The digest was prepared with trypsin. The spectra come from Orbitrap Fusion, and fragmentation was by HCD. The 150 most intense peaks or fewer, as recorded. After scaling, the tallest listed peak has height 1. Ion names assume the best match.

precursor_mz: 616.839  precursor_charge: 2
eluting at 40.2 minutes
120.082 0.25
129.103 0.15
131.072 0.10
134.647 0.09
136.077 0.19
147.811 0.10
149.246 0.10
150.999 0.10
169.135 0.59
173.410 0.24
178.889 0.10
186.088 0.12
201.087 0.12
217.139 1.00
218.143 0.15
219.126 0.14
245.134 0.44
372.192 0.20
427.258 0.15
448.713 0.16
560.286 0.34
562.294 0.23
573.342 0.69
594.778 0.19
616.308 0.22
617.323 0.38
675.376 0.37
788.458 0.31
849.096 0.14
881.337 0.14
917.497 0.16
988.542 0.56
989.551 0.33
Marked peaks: 129.103 [y1-H2O], 201.087 [AE internal], 217.139 [a2], 218.143 [a2 iso1], 245.134 [b2], 427.258 [AEII internal], 560.286 [y10++], 562.294 [y5], 675.376 [y6], 788.458 [y7], 917.497 [y8], 988.542 [y9], 989.551 [y9 iso1]
Candidates:
- IMAEIISNDVK: almost certain, 99%
Mods: none | Formula: C53H93N13O18S | Calculated monoisotopic mass: 1231.6482 Da | Matched intensity: 51% | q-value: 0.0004 | Neutral mass: 1231.663 Da | Order taken from the database: S7-K11